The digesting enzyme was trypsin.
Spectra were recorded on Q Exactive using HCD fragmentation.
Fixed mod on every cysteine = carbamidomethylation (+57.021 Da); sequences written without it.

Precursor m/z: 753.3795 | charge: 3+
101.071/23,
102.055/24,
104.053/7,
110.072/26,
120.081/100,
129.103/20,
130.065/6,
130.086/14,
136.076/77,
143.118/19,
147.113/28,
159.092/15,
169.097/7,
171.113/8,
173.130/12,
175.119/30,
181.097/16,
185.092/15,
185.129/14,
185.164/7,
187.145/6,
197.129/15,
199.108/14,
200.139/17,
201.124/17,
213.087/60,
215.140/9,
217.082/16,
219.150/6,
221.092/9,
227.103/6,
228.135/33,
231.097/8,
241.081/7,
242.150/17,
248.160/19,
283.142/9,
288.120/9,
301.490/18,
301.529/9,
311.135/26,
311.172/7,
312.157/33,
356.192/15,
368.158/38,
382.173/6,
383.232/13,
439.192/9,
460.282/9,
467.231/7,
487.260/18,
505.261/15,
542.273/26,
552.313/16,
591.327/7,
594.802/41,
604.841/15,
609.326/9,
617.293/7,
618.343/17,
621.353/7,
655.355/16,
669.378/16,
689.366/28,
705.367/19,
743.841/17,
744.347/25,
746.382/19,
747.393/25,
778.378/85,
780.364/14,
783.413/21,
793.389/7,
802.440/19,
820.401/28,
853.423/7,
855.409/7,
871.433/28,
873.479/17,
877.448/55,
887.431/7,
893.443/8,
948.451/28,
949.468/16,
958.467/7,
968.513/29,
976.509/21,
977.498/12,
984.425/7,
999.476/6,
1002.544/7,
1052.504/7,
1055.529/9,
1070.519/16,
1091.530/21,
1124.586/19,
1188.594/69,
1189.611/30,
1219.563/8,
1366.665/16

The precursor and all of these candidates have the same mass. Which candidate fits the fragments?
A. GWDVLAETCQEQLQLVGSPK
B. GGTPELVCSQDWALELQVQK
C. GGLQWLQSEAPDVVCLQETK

GGLQWLQSEAPDVVCLQETK, listed as C.

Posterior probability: 90%
Peak identities:
- 778.378: y6+
- 1188.594: y10+
- 877.448: y7+
- 594.802: y10++
- 228.135: b3+
- 312.157: int PDV
- 147.113: y1+
- 542.273: b5+
- 102.055: imm(E)
- 101.071: imm(Q)
- 783.413: b7+
- 1091.530: y9+
- 976.509: y8+
- 129.103: y1-H2O+
- 248.160: y2+
- 487.260: y4-H2O+
- 200.139: a3+
- 618.343: y5+
- 655.355: b6+
- 1070.519: b10+
- 505.261: y4+
- 356.192: b4+
- 159.092: imm(W)
- 130.086: y1-NH3+
- 288.120: int SEA
- 793.389: y14-H2O++
- 1052.504: b10-H2O+
- 853.423: b8-NH3+
- 999.476: b9+
Apparently also in the isolation window: GYFVQPTVFGDVQDNMTIAR/3 at m/z 753.37, with y1+ 175.119, b2+ 221.092, b3+ 368.158, b4+ 467.231, y5+ 591.327, y6+ 705.367, y7+ 820.401, y8+ 948.451